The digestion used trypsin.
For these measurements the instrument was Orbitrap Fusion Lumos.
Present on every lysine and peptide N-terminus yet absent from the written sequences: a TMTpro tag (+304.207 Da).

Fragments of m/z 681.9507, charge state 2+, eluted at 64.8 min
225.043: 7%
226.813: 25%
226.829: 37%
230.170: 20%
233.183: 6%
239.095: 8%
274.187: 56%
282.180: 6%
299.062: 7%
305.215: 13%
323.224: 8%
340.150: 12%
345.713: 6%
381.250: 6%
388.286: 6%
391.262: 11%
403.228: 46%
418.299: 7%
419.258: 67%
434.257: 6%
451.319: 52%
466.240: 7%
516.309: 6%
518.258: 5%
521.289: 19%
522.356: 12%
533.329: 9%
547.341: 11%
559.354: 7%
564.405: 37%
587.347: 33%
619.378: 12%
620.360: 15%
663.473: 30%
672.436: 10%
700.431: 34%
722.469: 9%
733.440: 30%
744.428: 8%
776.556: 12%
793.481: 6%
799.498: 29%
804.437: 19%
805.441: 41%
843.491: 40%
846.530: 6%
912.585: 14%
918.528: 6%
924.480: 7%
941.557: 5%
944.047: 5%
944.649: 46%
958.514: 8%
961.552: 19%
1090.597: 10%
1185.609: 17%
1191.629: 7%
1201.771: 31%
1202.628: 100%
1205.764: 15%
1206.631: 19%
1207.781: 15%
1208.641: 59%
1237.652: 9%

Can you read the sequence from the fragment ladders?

Precursor m/z 681.9507 at 2+ works out to 1361.887 Da neutral mass.

Starting from water plus a proton (19.018), the y series reads from the C-terminus:
y1 451.319: +432.301 = K(+304.21)
y2 564.405: +113.086 = L/I
y3 663.473: +99.068 = V
y4 776.556: +113.083 = L/I
y6 944.649: +168.093 = possibly A + P
Spacing between the final y ion and MH+: 418.25 = N with the terminal +304.21

Start at 1.007 (a proton) and follow the b series from the N-terminus:
b1 419.258: +418.251 = N with the terminal +304.21
b2 516.309: +97.051 = P
b3 587.347: +71.038 = A
b4 700.431: +113.084 = L/I
b5 799.498: +99.067 = V
b6 912.585: +113.087 = L/I
MH+ less water exceeds the last b ion by 432.30, corresponding to K(+304.21)

Answer: the peptide is NPAIVLK, with calculated mass 1361.889 Da. Telling L from I takes more than these masses.

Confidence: 99%
Labelled peaks: 282.180 is int PAI, 305.215 is tag ion, 381.250 is int PAIV, 391.262 is a1, 419.258 is b1, 451.319 is y1, 516.309 is b2, 559.354 is a3, 564.405 is y2, 587.347 is b3, 663.473 is y3, 672.436 is a4, 700.431 is b4, 776.556 is y4, 799.498 is b5, 912.585 is b6, 944.649 is y6
Probable second peptide in the scan: TDVLIDEVR [z=2] - 274.187 is y2, 403.228 is y3, 518.258 is y4, 521.289 is b2, 620.360 is b3, 733.440 is b4, 744.428 is y6, 843.491 is y7, 846.530 is b5, 958.514 is y8, 961.552 is b6, 1090.597 is b7